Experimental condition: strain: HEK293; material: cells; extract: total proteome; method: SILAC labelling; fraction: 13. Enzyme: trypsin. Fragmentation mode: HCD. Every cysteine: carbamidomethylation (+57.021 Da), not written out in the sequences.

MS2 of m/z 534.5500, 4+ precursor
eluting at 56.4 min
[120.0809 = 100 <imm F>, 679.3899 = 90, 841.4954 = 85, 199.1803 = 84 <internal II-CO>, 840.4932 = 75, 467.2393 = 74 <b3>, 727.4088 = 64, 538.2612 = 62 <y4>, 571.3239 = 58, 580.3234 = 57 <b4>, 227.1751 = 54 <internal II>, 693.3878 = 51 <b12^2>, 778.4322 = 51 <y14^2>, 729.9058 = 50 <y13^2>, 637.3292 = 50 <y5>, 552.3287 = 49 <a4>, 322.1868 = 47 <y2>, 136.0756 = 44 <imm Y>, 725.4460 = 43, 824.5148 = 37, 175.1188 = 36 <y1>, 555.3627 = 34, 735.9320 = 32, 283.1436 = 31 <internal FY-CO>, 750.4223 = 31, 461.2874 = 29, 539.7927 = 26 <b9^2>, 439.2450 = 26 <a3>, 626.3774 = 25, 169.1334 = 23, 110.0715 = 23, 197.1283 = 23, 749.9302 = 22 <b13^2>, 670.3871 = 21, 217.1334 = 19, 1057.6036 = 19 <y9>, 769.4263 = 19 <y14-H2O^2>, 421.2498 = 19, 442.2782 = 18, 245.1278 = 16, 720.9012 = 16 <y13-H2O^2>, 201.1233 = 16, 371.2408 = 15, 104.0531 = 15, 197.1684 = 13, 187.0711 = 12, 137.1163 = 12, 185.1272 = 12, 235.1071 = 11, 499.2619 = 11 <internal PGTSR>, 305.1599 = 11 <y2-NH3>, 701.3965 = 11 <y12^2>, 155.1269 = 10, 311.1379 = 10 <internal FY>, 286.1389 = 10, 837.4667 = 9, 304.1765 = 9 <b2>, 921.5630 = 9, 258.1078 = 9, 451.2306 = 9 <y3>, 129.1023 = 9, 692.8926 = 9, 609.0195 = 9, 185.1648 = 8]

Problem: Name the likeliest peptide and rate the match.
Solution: RFYLPGTSRPPIIVSEFR
Confidence: almost certain, 99%
Other contenders: nothing close

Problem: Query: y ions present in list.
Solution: y1, y2, y3, y4, y5, y9, y12, y13 and y14.

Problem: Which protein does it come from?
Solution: Structural maintenance of chromosomes protein 6 (SMC6, Q96SB8), residues 551 to 568.

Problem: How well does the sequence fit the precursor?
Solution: Since the calculated m/z is 534.5495, the error works out to +1.0 ppm.